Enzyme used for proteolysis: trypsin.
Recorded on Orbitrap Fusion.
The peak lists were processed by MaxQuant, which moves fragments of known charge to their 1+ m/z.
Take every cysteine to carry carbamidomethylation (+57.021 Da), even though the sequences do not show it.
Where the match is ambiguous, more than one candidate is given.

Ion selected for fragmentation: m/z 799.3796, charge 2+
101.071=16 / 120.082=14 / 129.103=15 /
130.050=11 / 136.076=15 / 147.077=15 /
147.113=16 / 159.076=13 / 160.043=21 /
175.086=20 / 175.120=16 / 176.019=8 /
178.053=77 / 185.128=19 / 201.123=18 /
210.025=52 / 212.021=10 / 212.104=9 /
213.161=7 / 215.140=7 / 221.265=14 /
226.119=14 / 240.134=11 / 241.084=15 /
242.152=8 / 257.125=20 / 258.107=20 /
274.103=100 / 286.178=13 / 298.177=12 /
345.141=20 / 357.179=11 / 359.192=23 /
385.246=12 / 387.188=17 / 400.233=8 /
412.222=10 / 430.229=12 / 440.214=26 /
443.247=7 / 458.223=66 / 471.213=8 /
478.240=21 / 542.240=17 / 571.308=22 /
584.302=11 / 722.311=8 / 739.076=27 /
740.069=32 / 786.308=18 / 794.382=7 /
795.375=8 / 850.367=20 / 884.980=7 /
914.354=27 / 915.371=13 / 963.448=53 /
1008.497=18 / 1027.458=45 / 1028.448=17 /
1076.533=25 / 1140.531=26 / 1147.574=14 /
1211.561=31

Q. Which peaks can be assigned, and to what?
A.
mz,ion
175.120,y1
542.240,y4
786.308,y6
914.354,y7
1027.458,y8
1140.531,y9
1211.561,y10
159.076,b2
274.103,b3
387.188,b4
458.223,b5
571.308,b6
478.240,y4-CH4SO
722.311,y6-CH4SO
850.367,y7-CH4SO
963.448,y8-CH4SO
1076.533,y9-CH4SO
1147.574,y10-CH4SO
440.214,b5-H2O
359.192,a4
430.229,a5
357.179,int GDIA
101.071,immonium Q
136.076,immonium Y

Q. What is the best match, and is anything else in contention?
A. TGDIAIIQEDGYM(ox)R
Est. probability: 99%
Also possible: none close

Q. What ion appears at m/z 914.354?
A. m/z 914.354: y7, the last 7 residues (QEDGYMR), charge 1+.

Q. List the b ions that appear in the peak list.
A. b2, b3, b4, b5 and b6.

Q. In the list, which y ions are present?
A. y1, y4, y6, y7, y8, y9 and y10.